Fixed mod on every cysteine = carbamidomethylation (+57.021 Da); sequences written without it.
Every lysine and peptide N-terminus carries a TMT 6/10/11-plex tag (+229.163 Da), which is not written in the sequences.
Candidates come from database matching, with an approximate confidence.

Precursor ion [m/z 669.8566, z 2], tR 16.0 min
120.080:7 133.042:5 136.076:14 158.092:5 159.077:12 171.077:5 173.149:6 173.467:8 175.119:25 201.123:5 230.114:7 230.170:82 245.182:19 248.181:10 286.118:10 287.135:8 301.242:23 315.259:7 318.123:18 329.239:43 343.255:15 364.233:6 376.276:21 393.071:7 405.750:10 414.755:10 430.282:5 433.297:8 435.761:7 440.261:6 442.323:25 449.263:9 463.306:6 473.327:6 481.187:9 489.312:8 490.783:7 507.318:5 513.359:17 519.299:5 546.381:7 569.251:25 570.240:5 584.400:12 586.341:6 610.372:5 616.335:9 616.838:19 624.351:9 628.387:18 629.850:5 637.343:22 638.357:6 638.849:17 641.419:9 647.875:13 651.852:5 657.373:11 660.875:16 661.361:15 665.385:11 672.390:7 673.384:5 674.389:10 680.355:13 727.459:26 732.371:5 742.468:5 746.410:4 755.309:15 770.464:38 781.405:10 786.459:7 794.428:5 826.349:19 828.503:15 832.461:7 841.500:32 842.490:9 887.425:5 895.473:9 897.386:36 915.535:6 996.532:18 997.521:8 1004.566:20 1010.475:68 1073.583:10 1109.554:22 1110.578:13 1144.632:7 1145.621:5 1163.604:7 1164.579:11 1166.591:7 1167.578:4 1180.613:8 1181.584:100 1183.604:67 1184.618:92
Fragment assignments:
ion	m/z
y1	175.12
y4	569.25
y6	755.31
y7	826.35
y8	897.39
y9	1010.48
b1	329.24
b2	442.32
b3	513.36
b4	584.40
b5	641.42
b6	770.46
b7	841.50
b8	1004.57
b9	1164.58
y1-NH3	158.09
y2-NH3	318.12
y3-NH3	481.19
a1	301.24
a6	742.47
Imm-C(cam)	133.04
Imm-Y	136.08
cleaved tag	230.17
Call: VLAAGEAYCR - almost certain, 99%
Elemental formula: C55[13C]4H96N15[15N]O17S; Theoretical neutral mass: 1337.6965 Da; Precursor mass error: +1.6 ppm; Explained intensity: 37%; Backbone bonds with an ion: 9 of 9; Protein: PCI domain-containing protein (CHLRE_05g234300v5, A0A2K3DRR8); Position in protein: 394-403; Taxon: Chlamydomonas reinhardtii; Measured neutral mass: 1337.699 Da; Residues whose order the peaks leave open: none

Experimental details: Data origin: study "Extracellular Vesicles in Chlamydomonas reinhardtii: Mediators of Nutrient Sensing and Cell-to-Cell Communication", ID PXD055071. The sample was obtained from Chlamydomonas reinhardtii. Sample details: material: extracellular vesicles from culture medium. enzyme=trypsin. Spectra were acquired by HCD fragmentation; the instrument was Orbitrap Fusion.